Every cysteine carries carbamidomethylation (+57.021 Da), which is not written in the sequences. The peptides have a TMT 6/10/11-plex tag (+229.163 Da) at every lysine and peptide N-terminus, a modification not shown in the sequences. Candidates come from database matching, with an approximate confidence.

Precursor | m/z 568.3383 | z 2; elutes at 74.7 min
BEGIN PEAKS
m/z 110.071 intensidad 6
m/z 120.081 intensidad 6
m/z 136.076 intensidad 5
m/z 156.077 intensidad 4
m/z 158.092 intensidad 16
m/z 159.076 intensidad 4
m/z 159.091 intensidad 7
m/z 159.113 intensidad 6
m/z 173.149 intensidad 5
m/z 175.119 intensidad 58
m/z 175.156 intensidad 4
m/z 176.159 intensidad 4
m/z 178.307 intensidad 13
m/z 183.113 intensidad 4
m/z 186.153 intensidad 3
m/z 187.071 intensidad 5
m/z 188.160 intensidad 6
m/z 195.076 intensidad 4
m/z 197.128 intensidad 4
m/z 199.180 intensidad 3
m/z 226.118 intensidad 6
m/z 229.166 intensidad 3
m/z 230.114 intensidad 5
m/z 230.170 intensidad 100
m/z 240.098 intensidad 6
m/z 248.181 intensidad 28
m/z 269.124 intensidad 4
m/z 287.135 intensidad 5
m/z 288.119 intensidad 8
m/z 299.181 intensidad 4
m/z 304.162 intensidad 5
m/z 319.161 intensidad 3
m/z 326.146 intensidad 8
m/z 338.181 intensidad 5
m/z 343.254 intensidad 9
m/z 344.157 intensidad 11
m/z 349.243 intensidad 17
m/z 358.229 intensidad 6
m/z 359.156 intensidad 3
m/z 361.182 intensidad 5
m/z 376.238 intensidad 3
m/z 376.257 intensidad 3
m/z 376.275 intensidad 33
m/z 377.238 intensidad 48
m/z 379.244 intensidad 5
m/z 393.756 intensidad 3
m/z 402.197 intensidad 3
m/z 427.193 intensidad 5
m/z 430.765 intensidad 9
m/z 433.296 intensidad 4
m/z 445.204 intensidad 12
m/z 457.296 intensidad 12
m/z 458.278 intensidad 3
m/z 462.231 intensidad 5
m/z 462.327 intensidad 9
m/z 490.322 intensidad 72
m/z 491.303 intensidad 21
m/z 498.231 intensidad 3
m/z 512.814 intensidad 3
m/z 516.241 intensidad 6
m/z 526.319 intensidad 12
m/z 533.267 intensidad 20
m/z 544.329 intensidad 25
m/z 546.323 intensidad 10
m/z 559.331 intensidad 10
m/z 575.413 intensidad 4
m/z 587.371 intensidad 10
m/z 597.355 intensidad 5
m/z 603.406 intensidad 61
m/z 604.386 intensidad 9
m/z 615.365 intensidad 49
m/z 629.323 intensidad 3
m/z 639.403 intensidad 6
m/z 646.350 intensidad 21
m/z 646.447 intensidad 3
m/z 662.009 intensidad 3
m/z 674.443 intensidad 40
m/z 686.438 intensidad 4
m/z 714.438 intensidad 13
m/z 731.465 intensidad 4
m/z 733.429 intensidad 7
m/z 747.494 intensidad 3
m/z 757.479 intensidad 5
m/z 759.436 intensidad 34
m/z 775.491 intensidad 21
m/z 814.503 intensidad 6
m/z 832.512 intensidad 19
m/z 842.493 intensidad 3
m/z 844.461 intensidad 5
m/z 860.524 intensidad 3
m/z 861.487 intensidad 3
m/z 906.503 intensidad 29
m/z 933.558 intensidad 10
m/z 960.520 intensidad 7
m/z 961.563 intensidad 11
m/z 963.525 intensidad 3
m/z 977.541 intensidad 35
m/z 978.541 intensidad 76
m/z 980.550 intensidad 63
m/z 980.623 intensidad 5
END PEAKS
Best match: FLIATGER
P(correct): 99%
Formula: C49[13C]4H87N12[15N]O14
Calculated mass: 1134.6600 Da
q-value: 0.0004
Protein match: Thioredoxin reductase 1, cytoplasmic (Txnrd1, Q9JMH6)
Taxon: Mus musculus
Observed mass: 1134.662 Da
Residues the ladder does not order: none
Marked peaks:
- 120.081: imm. F
- 158.092: y1-NH3
- 175.119: y1
- 230.114: internal-ATG
- 230.170: tag ion
- 287.135: y2-NH3
- 288.119: internal-TGE
- 304.162: y2
- 344.157: y3-NH3
- 349.243: a1
- 359.156: internal-ATGE
- 361.182: y3
- 377.238: b1
- 445.204: y4-NH3
- 462.231: y4
- 462.327: a2
- 490.322: b2
- 516.241: y5-NH3
- 533.267: y5
- 559.331: prec-H2O 2+
- 575.413: a3
- 603.406: b3
- 629.323: y6-NH3
- 646.350: y6
- 646.447: a4
- 674.443: b4
- 747.494: a5
- 757.479: b5-H2O
- 759.436: y7
- 775.491: b5
- 814.503: b6-H2O
- 832.512: b6
- 933.558: a7
- 961.563: b7

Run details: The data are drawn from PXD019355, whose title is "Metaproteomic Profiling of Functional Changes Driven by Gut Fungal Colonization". Organism of origin: Mus musculus. Sample conditions: material: jejunal tissue. The protease here was trypsin. Recorded with HCD fragmentation (instrument: Orbitrap Fusion Lumos).